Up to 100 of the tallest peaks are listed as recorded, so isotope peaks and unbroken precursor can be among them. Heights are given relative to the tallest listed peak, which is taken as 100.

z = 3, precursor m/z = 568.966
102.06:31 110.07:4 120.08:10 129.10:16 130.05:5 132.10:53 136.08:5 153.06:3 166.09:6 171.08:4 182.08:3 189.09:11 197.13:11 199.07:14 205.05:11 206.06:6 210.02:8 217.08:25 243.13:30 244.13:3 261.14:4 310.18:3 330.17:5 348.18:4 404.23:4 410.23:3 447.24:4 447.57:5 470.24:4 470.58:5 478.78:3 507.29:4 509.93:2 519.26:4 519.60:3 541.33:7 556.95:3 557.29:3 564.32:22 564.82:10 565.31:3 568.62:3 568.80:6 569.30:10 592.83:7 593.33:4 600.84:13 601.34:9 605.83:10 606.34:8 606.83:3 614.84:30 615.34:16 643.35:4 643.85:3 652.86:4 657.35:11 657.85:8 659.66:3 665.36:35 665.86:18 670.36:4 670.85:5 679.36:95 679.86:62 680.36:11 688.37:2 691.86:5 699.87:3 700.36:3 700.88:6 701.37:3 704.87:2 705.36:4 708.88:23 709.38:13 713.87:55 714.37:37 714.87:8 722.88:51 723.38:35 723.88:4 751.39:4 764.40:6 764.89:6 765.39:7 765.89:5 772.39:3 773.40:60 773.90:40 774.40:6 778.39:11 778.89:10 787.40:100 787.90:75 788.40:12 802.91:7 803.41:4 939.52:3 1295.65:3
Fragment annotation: {"102.06": "immonium E", "132.10": "y1", "189.09": "int. ES-CO", "199.07": "int. ES-H2O", "217.08": "int. ES", "243.13": "y2-H2O", "261.14": "y2", "330.17": "y3-H2O", "348.18": "y3", "478.78": "b8++", "507.29": "b9++", "564.32": "b10++", "564.82": "b10++ isotope", "605.83": "b11-H2O++", "606.34": "b11-H2O++ isotope", "606.83": "b11-H2O++ 2nd isotope", "614.84": "b11++", "615.34": "b11++ isotope", "670.36": "b12-H2O++", "670.85": "b12-NH3++", "679.36": "b12++", "679.86": "b12++ isotope", "680.36": "b12++ 2nd isotope", "713.87": "b13-H2O++", "714.37": "b13-H2O++ isotope", "714.87": "b13-H2O++ 2nd isotope", "722.88": "b13++", "723.38": "b13++ isotope", "723.88": "b13++ 2nd isotope", "778.39": "b14-H2O++", "778.89": "b14-H2O++ isotope", "787.40": "b14++", "787.90": "b14++ isotope", "788.40": "b14++ 2nd isotope"}
Suggested sequence: TTRIRSQIGNTESEL
P(correct): 99%
Chemical formula: C69H121N23O27; Calculated monoisotopic mass: 1703.8802 Da; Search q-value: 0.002; Protein: Ganglioside-induced differentiation-associated protein 1 (GDAP1, Q8TB36); Position in protein: 157-171; Taxon: Homo sapiens; Peptide ends: one end was not made by the enzyme; Order not fixed by the main ion series: T1-I8

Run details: Organism(s): Homo sapiens. Sample details: material: prefrontal cortex, sarkosyl-insoluble filament extract; clinical group: FTLD-TDP type C; extract: sarkosyl-insoluble, chymotrypsin digest; fraction: 2. Cleavage enzyme: chymotrypsin. The instrument was Q Exactive Plus, and the fragmentation method was HCD.